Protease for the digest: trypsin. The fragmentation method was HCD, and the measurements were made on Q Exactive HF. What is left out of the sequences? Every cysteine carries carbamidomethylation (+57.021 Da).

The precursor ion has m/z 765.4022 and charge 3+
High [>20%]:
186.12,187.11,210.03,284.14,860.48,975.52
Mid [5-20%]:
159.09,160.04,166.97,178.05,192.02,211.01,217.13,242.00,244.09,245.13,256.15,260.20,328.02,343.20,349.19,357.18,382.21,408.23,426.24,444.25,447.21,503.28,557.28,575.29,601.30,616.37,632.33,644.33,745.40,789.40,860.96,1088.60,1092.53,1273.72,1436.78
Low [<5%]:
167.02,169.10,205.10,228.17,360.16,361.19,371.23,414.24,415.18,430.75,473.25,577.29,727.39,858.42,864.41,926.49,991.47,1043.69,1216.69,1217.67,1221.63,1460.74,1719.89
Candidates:
#1 DVKTMPWYGKIDPFINELK	near certain
Formula: C108H164N24O29S; Theoretical neutral mass: 2293.1817 Da; Precursor mass error: +1.3 ppm; Matched intensity: 69%; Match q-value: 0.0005; Residues the ladder does not order: D1-K3, P6-W7, P13-F14, N16-E17, L18-K19
Fragment matches: immonium W (159.09); int(GK) (186.12); a2 (187.11); int(PF-28) (217.13); int(VK) (228.17); int(NE) (244.09); int(PF) (245.13); int(PW-28) (256.15); y2 (260.20); int(PW) (284.14); b3 (343.20); int(YGK) (349.19); int(INE) (357.18); int(DPF) (360.16); int(KTM) (361.19); y3-18 (371.23); int(GKID) (414.24); int(MPW) (415.18); b4-18 (426.24); y7(2+) (430.75); b4 (444.25); int(PWY) (447.21); y4 (503.28); b5-18 (557.28); b5 (575.29); int(PFINE) (601.30); y5 (616.37); int(PWYGKI) (745.40); b7 (858.42); y7 (860.48); y8 (975.52); y9 (1088.60); y10 (1216.69); y11 (1273.72); y12 (1436.78)